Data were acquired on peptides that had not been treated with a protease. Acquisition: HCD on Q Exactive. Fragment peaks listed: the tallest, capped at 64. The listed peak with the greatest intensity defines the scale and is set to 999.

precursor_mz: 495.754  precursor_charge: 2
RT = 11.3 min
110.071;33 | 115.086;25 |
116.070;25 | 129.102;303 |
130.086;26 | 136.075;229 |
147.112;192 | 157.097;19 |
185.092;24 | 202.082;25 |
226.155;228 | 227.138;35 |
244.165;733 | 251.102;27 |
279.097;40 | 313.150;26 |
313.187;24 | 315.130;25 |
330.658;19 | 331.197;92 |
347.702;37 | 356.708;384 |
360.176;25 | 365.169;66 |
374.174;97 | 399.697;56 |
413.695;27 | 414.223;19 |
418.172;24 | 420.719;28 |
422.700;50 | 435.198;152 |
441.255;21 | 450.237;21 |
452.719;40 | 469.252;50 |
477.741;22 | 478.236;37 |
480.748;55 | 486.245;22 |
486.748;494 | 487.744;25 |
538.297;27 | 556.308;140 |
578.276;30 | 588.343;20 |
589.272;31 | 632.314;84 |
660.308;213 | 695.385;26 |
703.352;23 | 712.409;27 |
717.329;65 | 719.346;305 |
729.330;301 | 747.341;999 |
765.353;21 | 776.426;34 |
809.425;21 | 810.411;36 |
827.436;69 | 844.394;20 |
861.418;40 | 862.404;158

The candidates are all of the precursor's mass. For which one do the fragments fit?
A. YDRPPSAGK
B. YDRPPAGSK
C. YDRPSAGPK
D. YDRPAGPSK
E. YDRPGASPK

It is E, YDRPGASPK.

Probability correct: 99%
Peak labels:
129.10,y1-H2O
130.09,y1-NH3
136.08,Imm-Y
147.11,y1
157.10,internal SP-CO
185.09,internal SP
226.16,y2-H2O
227.14,y2-NH3
244.17,y2
251.10,a2
279.10,b2
313.15,internal PGAS
313.19,y3-H2O
330.66,b6 2+
331.20,y3
347.70,y7-H2O 2+
356.71,y7 2+
365.17,b7-H2O 2+
374.17,b7 2+
413.70,b8-H2O 2+
414.22,y8 2+
418.17,b3-NH3
422.70,b8 2+
435.20,b3
486.75,parent-H2O 2+
538.30,y6-H2O
556.31,y6
589.27,b5
632.31,a6
660.31,b6
695.39,y7-NH3
712.41,y7
719.35,a7
729.33,b7-H2O
747.34,b7
809.43,y8-H2O
810.41,y8-NH3
827.44,y8
844.39,b8